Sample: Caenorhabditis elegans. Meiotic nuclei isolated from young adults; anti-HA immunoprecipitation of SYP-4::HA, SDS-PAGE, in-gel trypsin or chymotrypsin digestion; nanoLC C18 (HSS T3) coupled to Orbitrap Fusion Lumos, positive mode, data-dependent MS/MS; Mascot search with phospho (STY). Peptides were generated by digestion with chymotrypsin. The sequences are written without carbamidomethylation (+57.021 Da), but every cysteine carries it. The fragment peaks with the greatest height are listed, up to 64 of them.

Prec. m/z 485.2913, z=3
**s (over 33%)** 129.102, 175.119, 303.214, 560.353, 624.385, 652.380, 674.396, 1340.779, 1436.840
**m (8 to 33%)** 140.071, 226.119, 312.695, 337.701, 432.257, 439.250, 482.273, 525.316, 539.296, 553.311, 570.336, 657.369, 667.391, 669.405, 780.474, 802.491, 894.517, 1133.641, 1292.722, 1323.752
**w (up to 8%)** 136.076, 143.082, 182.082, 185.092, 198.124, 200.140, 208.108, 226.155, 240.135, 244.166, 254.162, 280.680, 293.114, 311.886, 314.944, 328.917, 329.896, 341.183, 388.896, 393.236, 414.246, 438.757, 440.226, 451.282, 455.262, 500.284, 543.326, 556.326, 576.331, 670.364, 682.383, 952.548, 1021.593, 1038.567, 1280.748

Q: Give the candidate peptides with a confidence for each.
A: IPRDAVKNKEKR, 0.99

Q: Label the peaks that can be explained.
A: 175.119 = y(1), 254.162 = internal-PR, 280.680 = y(4)++, 303.214 = y(2), 337.701 = y(5)++, 393.236 = y(6)-NH3++, 414.246 = y(3)-H2O, 432.257 = y(3), 438.757 = b(8)-H2O++, 439.250 = b(8)-NH3++, 440.226 = internal-PRDA, 451.282 = y(7)++, 482.273 = b(4), 500.284 = internal-KNKE, 525.316 = a(5), 539.296 = internal-PRDAV, 543.326 = y(4)-NH3, 553.311 = b(5), 560.353 = y(4), 576.331 = b(10)++, 624.385 = a(6), 652.380 = b(6), 657.369 = y(5)-NH3, 667.391 = internal-PRDAVK, 674.396 = y(5), 780.474 = b(7), 802.491 = y(6), 894.517 = b(8), 1133.641 = b(10)-H2O, 1323.752 = y(11)-NH3, 1340.779 = y(11)